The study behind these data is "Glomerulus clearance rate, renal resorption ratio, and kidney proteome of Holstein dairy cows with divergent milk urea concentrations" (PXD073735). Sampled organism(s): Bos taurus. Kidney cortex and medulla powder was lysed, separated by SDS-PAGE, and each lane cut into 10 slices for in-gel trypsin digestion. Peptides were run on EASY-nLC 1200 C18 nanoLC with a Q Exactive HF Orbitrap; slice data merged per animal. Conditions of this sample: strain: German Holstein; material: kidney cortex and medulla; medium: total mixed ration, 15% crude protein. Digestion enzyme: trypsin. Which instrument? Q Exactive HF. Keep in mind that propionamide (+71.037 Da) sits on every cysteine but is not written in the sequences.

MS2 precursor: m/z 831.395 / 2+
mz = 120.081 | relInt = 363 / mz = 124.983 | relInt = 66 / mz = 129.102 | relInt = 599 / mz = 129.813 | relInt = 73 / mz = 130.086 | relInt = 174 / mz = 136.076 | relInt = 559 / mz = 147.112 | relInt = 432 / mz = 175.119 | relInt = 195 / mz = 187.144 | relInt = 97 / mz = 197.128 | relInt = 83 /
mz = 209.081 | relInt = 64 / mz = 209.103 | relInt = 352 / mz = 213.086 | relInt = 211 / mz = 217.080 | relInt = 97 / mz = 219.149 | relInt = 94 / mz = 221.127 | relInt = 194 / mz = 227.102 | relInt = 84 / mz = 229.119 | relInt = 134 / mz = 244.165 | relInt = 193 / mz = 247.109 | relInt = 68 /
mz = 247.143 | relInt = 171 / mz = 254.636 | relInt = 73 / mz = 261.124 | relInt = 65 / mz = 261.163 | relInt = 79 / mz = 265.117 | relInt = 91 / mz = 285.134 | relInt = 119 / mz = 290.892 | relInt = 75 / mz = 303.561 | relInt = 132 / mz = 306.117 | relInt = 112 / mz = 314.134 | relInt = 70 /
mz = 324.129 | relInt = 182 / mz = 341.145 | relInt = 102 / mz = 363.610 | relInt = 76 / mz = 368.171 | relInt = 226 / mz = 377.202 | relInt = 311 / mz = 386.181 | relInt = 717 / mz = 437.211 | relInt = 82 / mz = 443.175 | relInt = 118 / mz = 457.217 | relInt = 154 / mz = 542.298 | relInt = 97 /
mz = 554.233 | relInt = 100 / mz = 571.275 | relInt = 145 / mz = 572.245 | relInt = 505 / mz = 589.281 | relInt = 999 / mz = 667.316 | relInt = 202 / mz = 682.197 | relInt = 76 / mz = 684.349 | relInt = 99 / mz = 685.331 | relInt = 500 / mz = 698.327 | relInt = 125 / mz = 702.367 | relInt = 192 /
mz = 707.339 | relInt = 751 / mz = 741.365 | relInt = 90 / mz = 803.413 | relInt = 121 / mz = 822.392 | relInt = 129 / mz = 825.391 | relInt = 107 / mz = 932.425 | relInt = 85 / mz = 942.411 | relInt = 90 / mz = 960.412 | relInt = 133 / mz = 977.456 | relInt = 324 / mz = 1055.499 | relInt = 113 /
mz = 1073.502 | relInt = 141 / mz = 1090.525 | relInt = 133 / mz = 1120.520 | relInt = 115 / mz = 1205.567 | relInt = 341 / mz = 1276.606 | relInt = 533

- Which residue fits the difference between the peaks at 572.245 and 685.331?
  Peak-to-peak difference 113.086; matches leucine or isoleucine (L/I), residue mass 113.084.

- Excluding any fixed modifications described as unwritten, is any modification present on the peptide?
  No, there is none to report.

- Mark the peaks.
  120.081 = imm. F; 129.102 = y1-H2O; 130.086 = y1-NH3; 147.112 = y1; 209.103 = internal HA; 213.086 = internal PD; 217.080 = internal DT; 221.127 = a2; 229.119 = internal DI; 285.134 = internal FH; 314.134 = internal PDT; 324.129 = internal HAD; 368.171 = b3-H2O; 377.202 = y3; 386.181 = b3; 437.211 = internal HADI; 443.175 = internal PDTE; 457.217 = b4; 554.233 = b5-H2O; 571.275 = y5-H2O; 572.245 = b5; 589.281 = y5; 667.316 = b6-H2O; 684.349 = y6-H2O; 685.331 = b6; 698.327 = y12-H2O++; 702.367 = y6; 707.339 = y12++; 803.413 = y7; 822.392 = precursor-H2O++; 932.425 = a8; 942.411 = b8-H2O; 960.412 = b8; 977.456 = y8; 1055.499 = b9-H2O; 1073.502 = b9; 1205.567 = y10; 1276.606 = y11

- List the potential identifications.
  {"TFHADICTLPDTEK": "99%"}

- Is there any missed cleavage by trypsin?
  The peptide contains none.

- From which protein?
  Albumin (ALB, P02769), residues 531 to 544.

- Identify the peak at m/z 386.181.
  It is b3 at m/z 386.181: the first 3 residues (TFH), charge 1+.